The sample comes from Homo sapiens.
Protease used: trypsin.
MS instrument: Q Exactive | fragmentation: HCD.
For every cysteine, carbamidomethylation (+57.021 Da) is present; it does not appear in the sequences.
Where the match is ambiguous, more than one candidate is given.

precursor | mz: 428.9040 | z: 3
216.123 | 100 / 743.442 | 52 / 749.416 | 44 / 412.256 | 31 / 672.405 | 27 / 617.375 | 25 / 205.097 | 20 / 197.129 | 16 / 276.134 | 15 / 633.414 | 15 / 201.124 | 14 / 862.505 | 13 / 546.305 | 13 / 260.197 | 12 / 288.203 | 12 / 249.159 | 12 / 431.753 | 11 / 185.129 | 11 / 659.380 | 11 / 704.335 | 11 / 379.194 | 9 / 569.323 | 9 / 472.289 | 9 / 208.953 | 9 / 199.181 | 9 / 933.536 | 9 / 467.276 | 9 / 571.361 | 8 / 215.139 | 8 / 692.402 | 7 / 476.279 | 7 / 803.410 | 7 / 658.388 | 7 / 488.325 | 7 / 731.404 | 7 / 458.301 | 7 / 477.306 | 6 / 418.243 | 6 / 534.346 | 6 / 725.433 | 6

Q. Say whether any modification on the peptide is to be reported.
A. No, there is none to report.

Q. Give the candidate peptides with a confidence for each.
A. FGFAIGSQTTKK
Posterior probability: 0.99
Could also be: none

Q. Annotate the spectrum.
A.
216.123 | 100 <?> / 743.442 | 52 <?> / 749.416 | 44 <y7> / 412.256 | 31 <?> / 672.405 | 27 <?> / 617.375 | 25 <?> / 205.097 | 20 <b2> / 197.129 | 16 <?> / 276.134 | 15 <internal GFA> / 633.414 | 15 <?> / 201.124 | 14 <?> / 862.505 | 13 <y8> / 546.305 | 13 <?> / 260.197 | 12 <?> / 288.203 | 12 <?> / 249.159 | 12 <?> / 431.753 | 11 <y8²⁺> / 185.129 | 11 <?> / 659.380 | 11 <?> / 704.335 | 11 <?> / 379.194 | 9 <?> / 569.323 | 9 <y11²⁺> / 472.289 | 9 <?> / 208.953 | 9 <?> / 199.181 | 9 <?> / 933.536 | 9 <y9> / 467.276 | 9 <y9²⁺> / 571.361 | 8 <?> / 215.139 | 8 <?> / 692.402 | 7 <y6> / 476.279 | 7 <?> / 803.410 | 7 <?> / 658.388 | 7 <?> / 488.325 | 7 <?> / 731.404 | 7 <y7-H2O> / 458.301 | 7 <?> / 477.306 | 6 <y4> / 418.243 | 6 <?> / 534.346 | 6 <?> / 725.433 | 6 <?>

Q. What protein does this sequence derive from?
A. PEST proteolytic signal-containing nuclear protein (PCNP, Q8WW12), residues 71 to 82.